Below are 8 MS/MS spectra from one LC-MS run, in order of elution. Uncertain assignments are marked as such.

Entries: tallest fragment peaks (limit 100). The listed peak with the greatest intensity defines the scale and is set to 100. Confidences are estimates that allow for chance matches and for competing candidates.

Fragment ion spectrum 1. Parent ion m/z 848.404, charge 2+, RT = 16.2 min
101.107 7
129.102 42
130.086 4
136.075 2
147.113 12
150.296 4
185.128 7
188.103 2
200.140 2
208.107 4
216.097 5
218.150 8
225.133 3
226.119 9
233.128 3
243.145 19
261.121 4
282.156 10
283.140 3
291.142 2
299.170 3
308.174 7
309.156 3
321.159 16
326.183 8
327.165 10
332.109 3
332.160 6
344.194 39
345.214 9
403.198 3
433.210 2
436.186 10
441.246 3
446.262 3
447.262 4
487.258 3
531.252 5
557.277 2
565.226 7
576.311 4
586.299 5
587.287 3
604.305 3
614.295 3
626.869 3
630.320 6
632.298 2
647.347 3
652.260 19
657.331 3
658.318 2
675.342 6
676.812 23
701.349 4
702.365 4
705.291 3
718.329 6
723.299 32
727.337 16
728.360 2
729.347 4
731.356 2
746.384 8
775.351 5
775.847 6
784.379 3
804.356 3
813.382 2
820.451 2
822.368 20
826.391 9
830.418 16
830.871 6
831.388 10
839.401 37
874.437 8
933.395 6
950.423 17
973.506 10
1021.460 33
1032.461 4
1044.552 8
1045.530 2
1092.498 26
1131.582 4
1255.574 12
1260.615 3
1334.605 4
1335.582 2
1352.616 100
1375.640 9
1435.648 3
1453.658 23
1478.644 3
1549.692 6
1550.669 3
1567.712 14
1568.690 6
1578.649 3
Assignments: 101.107 [a1], 129.102 [y1-H2O], 130.086 [y1-NH3], 136.075 [imm. Y], 147.113 [y1], 188.103 [internal NT-CO], 200.140 [y2-H2O], 216.097 [internal NT], 218.150 [y2], 225.133 [b2-H2O], 226.119 [b2-NH3], 233.128 [internal PY-CO], 243.145 [b2], 261.121 [internal PY], 299.170 [internal AQV], 321.159 [y3], 326.183 [b3-H2O], 327.165 [b3-NH3], 332.109 [internal SED], 332.160 [internal PYA], 344.194 [b3], 403.198 [internal PYAA], 433.210 [internal TPYA], 436.186 [y4], 441.246 [b4], 487.258 [b9^2+], 565.226 [y5], 576.311 [a5], 586.299 [b5-H2O], 587.287 [b5-NH3], 604.305 [b5], 630.320 [internal PYAAQV], 647.347 [a6], 652.260 [y6], 657.331 [b6-H2O], 658.318 [b6-NH3], 675.342 [b6], 676.812 [y13^2+], 705.291 [y7-H2O], 718.329 [y14-H2O^2+], 723.299 [y7], 727.337 [y14^2+], 729.347 [b7-NH3], 746.384 [b7], 775.351 [b15^2+], 775.847 [y15-NH3^2+], 804.356 [y8-H2O], 822.368 [y8], 839.401 [p-H2O^2+], 874.437 [b8], 933.395 [y9-NH3], 950.423 [y9], 973.506 [b9], 1021.460 [y10], 1044.552 [b10], 1092.498 [y11], 1131.582 [b11], 1255.574 [y12], 1260.615 [b12], 1334.605 [y13-H2O], 1335.582 [y13-NH3], 1352.616 [y13], 1375.640 [b13], 1435.648 [y14-H2O], 1453.658 [y14], 1478.644 [b14], 1549.692 [b15], 1550.669 [y15-NH3], 1567.712 [y15]
Best hit: KNTPYAAQVASEDCAK, strong

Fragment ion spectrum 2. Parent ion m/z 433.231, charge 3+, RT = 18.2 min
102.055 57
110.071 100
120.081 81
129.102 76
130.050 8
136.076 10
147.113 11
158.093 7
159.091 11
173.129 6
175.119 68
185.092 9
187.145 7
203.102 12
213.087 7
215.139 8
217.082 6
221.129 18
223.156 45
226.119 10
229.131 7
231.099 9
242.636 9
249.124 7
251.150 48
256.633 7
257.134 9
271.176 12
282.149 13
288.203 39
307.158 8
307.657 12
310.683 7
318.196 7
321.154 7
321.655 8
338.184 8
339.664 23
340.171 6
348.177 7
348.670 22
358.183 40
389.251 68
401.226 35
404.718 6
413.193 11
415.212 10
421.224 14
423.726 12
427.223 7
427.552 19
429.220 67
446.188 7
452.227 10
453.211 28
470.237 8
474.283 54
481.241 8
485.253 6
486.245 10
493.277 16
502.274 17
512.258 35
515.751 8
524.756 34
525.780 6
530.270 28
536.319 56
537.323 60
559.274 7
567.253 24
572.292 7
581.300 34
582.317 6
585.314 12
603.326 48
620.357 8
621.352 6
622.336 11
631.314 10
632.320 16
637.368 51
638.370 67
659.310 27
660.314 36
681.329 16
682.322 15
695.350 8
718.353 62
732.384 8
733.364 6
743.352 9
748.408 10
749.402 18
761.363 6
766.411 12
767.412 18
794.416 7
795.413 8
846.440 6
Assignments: 102.055 [imm. E], 120.081 [imm. F], 158.093 [y1-NH3], 175.119 [y1], 256.633 [b6-H2O^2+], 257.134 [b6-H2O^2+ 13C], 271.176 [y2-NH3], 288.203 [y2], 321.154 [b7-H2O^2+], 321.655 [b7-H2O^2+ 13C], 340.171 [b4-H2O], 358.183 [b4], 389.251 [y3], 401.226 [a5], 429.220 [b5], 502.274 [a6], 512.258 [b6-H2O], 530.270 [b6], 536.319 [y4], 537.323 [y4 13C], 631.314 [a7], 632.320 [a7 13C], 637.368 [y5], 638.370 [y5 13C], 659.310 [b7], 660.314 [b7 13C], 766.411 [y6], 767.412 [y6 13C]
Best hit: RGSGATETFTIR via the M+2 peak, very strong

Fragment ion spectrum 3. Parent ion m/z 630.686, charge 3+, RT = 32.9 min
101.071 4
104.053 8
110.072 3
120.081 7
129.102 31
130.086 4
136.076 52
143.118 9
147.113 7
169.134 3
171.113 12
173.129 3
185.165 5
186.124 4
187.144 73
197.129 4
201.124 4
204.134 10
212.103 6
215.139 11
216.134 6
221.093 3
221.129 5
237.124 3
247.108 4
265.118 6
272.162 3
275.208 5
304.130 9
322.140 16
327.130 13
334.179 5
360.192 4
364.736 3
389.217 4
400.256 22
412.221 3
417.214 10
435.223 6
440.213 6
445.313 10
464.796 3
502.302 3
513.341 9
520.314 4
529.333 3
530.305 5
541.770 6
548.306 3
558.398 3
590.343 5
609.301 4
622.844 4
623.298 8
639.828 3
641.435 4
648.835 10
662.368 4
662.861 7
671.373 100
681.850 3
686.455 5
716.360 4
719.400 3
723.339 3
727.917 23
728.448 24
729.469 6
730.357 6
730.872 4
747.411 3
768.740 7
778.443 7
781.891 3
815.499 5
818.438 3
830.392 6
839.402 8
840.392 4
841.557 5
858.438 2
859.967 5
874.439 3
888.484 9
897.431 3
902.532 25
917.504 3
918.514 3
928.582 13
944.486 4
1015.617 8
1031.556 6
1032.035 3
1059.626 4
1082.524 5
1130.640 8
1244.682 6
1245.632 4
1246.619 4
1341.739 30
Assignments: 101.071 [imm. Q], 129.102 [y1-H2O], 130.086 [y1-NH3], 136.076 [imm. Y], 143.118 [a2], 147.113 [y1], 171.113 [b2], 173.129 [internal IS-CO], 187.144 [internal TL-CO], 197.129 [internal TL-H2O], 201.124 [internal IS], 212.103 [internal PN], 215.139 [internal TL], 221.093 [internal GY], 237.124 [internal YT-CO], 247.108 [internal YT-H2O], 265.118 [internal YT], 275.208 [y2], 304.130 [internal GYT-H2O], 322.140 [internal GYT], 327.130 [internal PND], 334.179 [b3], 417.214 [b4-H2O], 435.223 [b4], 440.213 [internal LPND], 445.313 [y4], 520.314 [a5], 530.305 [b5-H2O], 548.306 [b5], 558.398 [y5], 622.844 [y11^2+], 662.368 [y12-H2O^2+], 662.861 [y12-NH3^2+], 671.373 [y12^2+], 686.455 [y6], 719.400 [y13-NH3^2+], 727.917 [y13^2+], 778.443 [y14^2+], 815.499 [y7], 859.967 [y15^2+], 874.439 [b8], 888.484 [y16^2+], 902.532 [y8], 1015.617 [y9], 1130.640 [y10], 1244.682 [y11], 1341.739 [y12]
Best hit: LGYTLPNDISEQIGLKK via the M+1 peak, very strong

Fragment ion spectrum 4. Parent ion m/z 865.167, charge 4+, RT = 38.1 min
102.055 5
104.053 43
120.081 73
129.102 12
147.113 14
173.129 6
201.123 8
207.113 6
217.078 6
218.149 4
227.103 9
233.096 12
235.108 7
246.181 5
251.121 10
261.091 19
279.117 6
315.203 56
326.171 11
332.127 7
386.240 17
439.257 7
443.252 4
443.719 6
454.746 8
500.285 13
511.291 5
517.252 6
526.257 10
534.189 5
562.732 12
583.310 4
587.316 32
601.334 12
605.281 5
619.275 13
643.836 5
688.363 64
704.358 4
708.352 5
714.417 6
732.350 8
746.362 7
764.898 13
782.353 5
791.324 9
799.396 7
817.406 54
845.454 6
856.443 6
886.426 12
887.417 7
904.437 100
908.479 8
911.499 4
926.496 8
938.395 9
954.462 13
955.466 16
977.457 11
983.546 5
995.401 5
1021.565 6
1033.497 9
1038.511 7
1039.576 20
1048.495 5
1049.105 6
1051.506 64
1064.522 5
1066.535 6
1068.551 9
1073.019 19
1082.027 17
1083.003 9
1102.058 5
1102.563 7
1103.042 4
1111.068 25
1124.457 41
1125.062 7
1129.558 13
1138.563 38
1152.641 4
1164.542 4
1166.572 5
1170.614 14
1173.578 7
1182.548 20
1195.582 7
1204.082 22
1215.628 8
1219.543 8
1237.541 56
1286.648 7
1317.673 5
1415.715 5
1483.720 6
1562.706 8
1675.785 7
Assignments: 102.055 [imm. E], 104.053 [imm. M], 120.081 [imm. F], 129.102 [y1-H2O], 147.113 [y1], 201.123 [y2-NH3], 207.113 [internal FS-CO], 218.149 [y2], 233.096 [internal ME-CO], 235.108 [internal FS], 251.121 [internal MF-CO], 261.091 [internal ME], 279.117 [internal MF], 315.203 [y3], 332.127 [b3], 386.240 [y4], 443.719 [y9-H2O^2+], 500.285 [y5], 517.252 [y10-H2O^2+], 526.257 [y10^2+], 587.316 [y6], 688.363 [y7], 799.396 [y8-H2O], 817.406 [y8], 886.426 [y9-H2O], 887.417 [y9-NH3], 904.437 [y9], 1033.497 [y10-H2O], 1038.511 [b20^2+], 1048.495 [b30^3+], 1051.506 [y10], 1066.535 [y21-H2O^2+], 1073.019 [b21-H2O^2+], 1082.027 [b21^2+], 1138.563 [b22^2+], 1164.542 [y11-H2O], 1182.548 [y11], 1195.582 [b23-NH3^2+], 1204.082 [b23^2+], 1483.720 [y14]
Best hit: AMEASDKEFGELPGVLKGN[Deamidated]TSLMFSETSNAPAK, moderate

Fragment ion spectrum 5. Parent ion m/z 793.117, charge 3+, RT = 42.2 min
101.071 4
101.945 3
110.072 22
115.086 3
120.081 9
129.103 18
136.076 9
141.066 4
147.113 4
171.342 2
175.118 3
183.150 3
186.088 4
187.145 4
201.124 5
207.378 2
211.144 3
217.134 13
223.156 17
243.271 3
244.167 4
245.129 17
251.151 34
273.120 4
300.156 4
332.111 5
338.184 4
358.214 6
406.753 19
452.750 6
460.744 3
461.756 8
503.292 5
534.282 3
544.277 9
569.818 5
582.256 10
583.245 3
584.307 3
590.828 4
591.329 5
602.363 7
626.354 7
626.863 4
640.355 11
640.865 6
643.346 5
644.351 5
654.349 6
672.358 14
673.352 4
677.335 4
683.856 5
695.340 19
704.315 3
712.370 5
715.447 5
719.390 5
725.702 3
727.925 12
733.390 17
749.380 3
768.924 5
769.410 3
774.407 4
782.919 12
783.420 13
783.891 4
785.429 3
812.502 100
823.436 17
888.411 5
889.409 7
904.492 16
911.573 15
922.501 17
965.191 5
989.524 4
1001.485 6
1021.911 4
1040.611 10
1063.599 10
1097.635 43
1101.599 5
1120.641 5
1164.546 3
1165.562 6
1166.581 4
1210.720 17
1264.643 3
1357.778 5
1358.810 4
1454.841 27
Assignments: 101.071 [imm. Q], 110.072 [imm. H], 120.081 [imm. F], 175.118 [y1], 183.150 [internal PL-CO], 201.124 [internal LS], 211.144 [internal PL], 217.134 [internal PF-CO], 223.156 [a2], 245.129 [internal PF], 251.151 [b2], 300.156 [internal LGE], 332.111 [internal SED], 338.184 [b3], 358.214 [y3-NH3], 406.753 [y7^2+], 452.750 [b8-H2O^2+], 461.756 [b8^2+], 503.292 [y4], 544.277 [internal PFLGE], 582.256 [b5], 602.363 [y5], 640.355 [b11^2+], 643.346 [internal PFLGEV], 644.351 [internal PFLGEV 13C], 677.335 [b6-H2O], 695.340 [b6], 715.447 [y6], 727.925 [y13^2+], 733.390 [b13^2+], 774.407 [b14-NH3^2+], 782.919 [b14^2+], 783.420 [b14^2+ 13C], 812.502 [y7], 823.436 [b7], 904.492 [b8-H2O], 911.573 [y8], 922.501 [b8], 1040.611 [y9], 1063.599 [y19^2+], 1097.635 [y10], 1101.599 [b20^2+], 1210.720 [y11], 1357.778 [y12], 1454.841 [y13]
Best hit: HLSEDLKVPFLGEVPLVQSIR via the M+1 peak, very strong

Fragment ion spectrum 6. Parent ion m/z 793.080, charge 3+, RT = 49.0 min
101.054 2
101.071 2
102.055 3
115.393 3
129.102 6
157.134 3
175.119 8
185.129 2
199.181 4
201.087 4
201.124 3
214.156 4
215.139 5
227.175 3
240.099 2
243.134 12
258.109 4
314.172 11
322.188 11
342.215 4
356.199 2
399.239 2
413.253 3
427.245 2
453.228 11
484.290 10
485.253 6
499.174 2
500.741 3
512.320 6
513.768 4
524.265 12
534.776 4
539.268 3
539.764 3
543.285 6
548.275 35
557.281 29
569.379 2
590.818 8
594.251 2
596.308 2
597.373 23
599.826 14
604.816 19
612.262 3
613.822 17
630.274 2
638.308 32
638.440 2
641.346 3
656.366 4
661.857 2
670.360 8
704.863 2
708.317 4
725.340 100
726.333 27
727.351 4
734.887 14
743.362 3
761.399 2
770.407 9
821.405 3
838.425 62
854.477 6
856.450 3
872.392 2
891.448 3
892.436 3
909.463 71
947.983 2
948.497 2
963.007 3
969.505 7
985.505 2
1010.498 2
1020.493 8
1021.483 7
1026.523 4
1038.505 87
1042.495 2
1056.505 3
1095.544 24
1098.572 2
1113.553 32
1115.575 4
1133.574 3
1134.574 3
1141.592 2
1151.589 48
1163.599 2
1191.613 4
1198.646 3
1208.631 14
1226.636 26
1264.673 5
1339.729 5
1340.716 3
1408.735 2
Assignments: 101.071 [imm. Q], 102.055 [imm. E], 157.134 [internal AI-CO], 175.119 [y1], 185.129 [internal AI], 199.181 [internal II-CO], 201.087 [internal EA], 201.124 [internal SI], 214.156 [b2], 215.139 [internal IE-CO], 227.175 [internal II], 240.099 [internal EQ-H2O], 243.134 [internal IE], 258.109 [internal EQ], 314.172 [internal AIE], 322.188 [y2], 342.215 [b3], 413.253 [b4], 453.228 [y3], 484.290 [b5], 485.253 [b9^2+], 513.768 [b10^2+], 524.265 [y4], 548.275 [b11-H2O^2+], 557.281 [b11^2+], 569.379 [a6], 597.373 [b6], 604.816 [b12-H2O^2+], 613.822 [b12^2+], 638.308 [y5], 661.857 [b13-NH3^2+], 670.360 [b13^2+], 704.863 [y13^2+], 708.317 [y6-NH3], 725.340 [y6], 734.887 [b14^2+], 761.399 [b15-H2O^2+], 770.407 [b15^2+], 821.405 [y7-NH3], 838.425 [y7], 854.477 [b8], 891.448 [y8-H2O], 892.436 [y8-NH3], 909.463 [y8], 963.007 [b19^2+], 969.505 [b9], 1020.493 [y9-H2O], 1021.483 [y9-NH3], 1026.523 [b10], 1038.505 [y9], 1095.544 [b11-H2O], 1113.553 [b11], 1133.574 [y10-H2O], 1134.574 [y10-NH3], 1151.589 [y10], 1198.646 [a12], 1208.631 [b12-H2O], 1226.636 [b12], 1264.673 [y11], 1339.729 [b13], 1408.735 [y13]
Best hit: AK[Methyl]QAAIEQDGSIIEALSNAMFR, strong

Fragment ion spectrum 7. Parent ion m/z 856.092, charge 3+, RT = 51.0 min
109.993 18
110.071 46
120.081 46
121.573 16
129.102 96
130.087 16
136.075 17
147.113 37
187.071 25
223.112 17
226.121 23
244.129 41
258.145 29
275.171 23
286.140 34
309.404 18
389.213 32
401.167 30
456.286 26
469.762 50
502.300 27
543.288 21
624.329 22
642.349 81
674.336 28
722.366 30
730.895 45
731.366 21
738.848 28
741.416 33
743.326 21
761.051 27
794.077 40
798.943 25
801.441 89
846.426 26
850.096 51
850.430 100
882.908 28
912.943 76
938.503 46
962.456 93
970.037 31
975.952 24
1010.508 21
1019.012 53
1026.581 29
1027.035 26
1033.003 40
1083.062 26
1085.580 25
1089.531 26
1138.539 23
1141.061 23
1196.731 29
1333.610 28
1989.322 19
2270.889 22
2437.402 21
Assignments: 110.071 [imm. H], 120.081 [imm. F], 129.102 [y1-H2O], 130.087 [y1-NH3], 147.113 [y1], 187.071 [b2], 244.129 [internal DK], 258.145 [a3], 275.171 [y2], 286.140 [b3], 389.213 [y3], 401.167 [b4], 469.762 [y8^2+], 502.300 [y4], 543.288 [y9^2+], 624.329 [b6-H2O], 642.349 [b6], 674.336 [y11^2+], 738.848 [y12^2+], 741.416 [b7], 801.441 [y7], 850.096 [p-NH3^3+], 850.430 [p-NH3^3+ 13C], 882.908 [b15^2+], 912.943 [y15^2+], 938.503 [y8], 962.456 [y16^2+], 975.952 [b17^2+], 1010.508 [y17-NH3^2+], 1019.012 [y17^2+], 1083.062 [y18^2+], 1085.580 [y9], 1333.610 [b12]
Best hit: ADVDKLVNSFEDFFHGEILNQK via the M+1 peak, very strong

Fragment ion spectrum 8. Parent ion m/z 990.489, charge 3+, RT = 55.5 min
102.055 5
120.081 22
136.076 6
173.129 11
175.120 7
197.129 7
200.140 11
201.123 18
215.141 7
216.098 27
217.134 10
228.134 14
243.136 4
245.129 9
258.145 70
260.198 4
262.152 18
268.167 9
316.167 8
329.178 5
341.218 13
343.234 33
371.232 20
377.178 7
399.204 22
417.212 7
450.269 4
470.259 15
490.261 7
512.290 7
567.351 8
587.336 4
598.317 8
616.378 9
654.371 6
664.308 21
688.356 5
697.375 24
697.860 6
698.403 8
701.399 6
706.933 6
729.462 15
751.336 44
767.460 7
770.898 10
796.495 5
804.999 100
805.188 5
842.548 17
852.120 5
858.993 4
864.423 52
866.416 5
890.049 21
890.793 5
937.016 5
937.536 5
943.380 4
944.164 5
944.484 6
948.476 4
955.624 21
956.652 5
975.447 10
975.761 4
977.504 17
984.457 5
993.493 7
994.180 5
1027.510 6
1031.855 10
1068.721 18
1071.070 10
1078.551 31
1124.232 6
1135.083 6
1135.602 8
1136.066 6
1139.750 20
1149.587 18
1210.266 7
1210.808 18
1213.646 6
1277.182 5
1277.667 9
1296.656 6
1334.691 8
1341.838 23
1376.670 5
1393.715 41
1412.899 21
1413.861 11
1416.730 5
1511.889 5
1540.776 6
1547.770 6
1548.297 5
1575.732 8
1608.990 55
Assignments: 102.055 [imm. E], 120.081 [imm. F], 175.120 [y1], 200.140 [a2], 228.134 [b2], 262.152 [y2], 316.167 [internal PFA], 341.218 [b3], 377.178 [y3], 417.212 [internal PFAT], 470.259 [b4], 490.261 [y4], 598.317 [b5], 664.308 [y5], 688.356 [y12-H2O^2+], 697.375 [b6], 751.336 [y6], 770.898 [y13^2+], 864.423 [y7], 977.504 [y8], 984.457 [p-NH3^3+], 1027.510 [b9], 1078.551 [y9], 1149.587 [y10], 1296.656 [y11], 1376.670 [y12-NH3], 1393.715 [y12], 1540.776 [y13], 1575.732 [b14]
Best hit: NLLEQVNDTSEGQFPFATILSC[+71.0371]IDSR via the M+1 peak, strong

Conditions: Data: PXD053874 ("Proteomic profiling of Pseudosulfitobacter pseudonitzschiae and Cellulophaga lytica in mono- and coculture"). The study covers Cellulophaga lytica and Pseudosulfitobacter pseudonitzschiae. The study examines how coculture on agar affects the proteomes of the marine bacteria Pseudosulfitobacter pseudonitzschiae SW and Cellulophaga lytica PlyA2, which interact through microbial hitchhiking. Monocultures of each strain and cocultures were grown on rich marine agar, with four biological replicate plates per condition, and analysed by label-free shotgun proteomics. Recorded for this sample: material: cells from agar colonies; medium: RMAR agar (1.2% agar). Protease used: trypsin. The peptide ions were fragmented by HCD; the mass spectrometer was Orbitrap Exploris 480.